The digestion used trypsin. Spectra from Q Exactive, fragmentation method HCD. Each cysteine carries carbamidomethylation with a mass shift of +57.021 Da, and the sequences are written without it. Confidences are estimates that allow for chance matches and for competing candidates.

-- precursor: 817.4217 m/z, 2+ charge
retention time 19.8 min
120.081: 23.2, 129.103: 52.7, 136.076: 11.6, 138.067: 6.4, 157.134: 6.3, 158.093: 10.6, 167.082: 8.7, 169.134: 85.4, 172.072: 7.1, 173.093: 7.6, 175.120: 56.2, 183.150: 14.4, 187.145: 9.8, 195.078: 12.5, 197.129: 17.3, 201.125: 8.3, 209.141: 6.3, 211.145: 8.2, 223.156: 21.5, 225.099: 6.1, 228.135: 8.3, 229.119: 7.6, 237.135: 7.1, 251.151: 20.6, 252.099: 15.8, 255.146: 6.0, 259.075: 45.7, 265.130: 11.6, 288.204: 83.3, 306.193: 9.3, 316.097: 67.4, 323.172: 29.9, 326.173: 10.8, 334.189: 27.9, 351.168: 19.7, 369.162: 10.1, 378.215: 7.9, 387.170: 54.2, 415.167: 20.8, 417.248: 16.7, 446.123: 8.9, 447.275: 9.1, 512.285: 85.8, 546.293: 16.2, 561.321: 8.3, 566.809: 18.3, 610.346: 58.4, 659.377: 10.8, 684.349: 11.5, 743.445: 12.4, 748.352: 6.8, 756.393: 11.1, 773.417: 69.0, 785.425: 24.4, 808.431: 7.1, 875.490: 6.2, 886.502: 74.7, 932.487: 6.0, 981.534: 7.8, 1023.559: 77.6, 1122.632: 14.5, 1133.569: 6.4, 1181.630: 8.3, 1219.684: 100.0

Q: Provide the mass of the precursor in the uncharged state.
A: In daltons, 1632.829, from (m/z − 1.00728) × 2.

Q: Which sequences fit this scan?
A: [-17.0265]-QM[+15.9949]GVPVHINIEEIR
Reliability: 0.99

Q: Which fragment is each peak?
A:
175.120,y1
288.204,y2
417.248,y3
546.293,y4
659.377,y5
773.417,y6
886.502,y7
1023.559,y8
512.285,y8++
1122.632,y9
1219.684,y10
610.346,y10++
259.075,b2
316.097,b3
415.167,b4
748.352,b7
158.093,y1-NH3
756.393,y6-NH3
195.078,b2-CH4SO
252.099,b3-CH4SO
351.168,b4-CH4SO
684.349,b7-CH4SO
387.170,a4
785.425,p-CH4SO++
169.134,internal-VP-CO
197.129,internal-VP
209.141,internal-VH-CO
223.156,internal-HI-CO
228.135,internal-IN
237.135,internal-VH
251.151,internal-HI
334.189,internal-PVH
447.275,internal-PVHI

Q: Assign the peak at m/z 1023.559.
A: m/z 1023.559 represents y8, namely the last 8 residues (HINIEEIR), charge 1+.